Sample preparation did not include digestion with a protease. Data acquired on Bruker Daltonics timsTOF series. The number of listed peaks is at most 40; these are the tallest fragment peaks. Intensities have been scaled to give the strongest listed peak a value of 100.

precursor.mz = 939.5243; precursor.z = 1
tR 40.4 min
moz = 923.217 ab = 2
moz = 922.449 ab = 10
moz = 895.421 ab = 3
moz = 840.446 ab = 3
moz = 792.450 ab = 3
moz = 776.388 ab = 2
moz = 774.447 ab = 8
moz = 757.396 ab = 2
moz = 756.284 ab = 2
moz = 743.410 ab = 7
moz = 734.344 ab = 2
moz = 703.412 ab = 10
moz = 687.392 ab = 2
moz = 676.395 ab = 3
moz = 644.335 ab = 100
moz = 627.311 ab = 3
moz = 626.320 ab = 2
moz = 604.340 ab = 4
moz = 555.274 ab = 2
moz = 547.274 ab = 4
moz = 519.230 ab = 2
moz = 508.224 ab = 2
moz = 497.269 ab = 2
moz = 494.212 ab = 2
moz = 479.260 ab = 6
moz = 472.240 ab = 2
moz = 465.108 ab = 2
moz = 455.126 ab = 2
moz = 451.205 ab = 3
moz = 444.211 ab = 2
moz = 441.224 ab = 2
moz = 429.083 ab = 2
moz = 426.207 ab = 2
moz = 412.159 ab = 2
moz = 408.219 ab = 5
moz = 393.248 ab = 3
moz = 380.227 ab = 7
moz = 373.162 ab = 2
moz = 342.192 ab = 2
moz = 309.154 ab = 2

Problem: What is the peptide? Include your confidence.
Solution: VPVPPNVAF (99%)

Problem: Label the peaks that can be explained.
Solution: {"internal PPN": 309.154, "b4": 393.248, "internal VPPN": 408.219, "internal PPNVA": 479.260, "y5": 547.274, "b6": 604.340, "y6-NH3": 627.311, "y6": 644.335, "b7": 703.412, "y7": 743.410, "b8": 774.447, "y8": 840.446}

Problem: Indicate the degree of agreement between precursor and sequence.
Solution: Theoretical m/z = 939.5298, thus error = -5.9 ppm.

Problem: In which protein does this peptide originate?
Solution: Rho guanine nucleotide exchange factor 1 (ARHGEF1, Q92888), residues 112 to 120.

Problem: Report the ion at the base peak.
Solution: Ion y6 is the peak at m/z 644.335: the last 6 residues (PPNVAF), charge 1+.

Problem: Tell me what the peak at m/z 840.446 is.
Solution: m/z 840.446: y8, the last 8 residues (PVPPNVAF), charge 1+.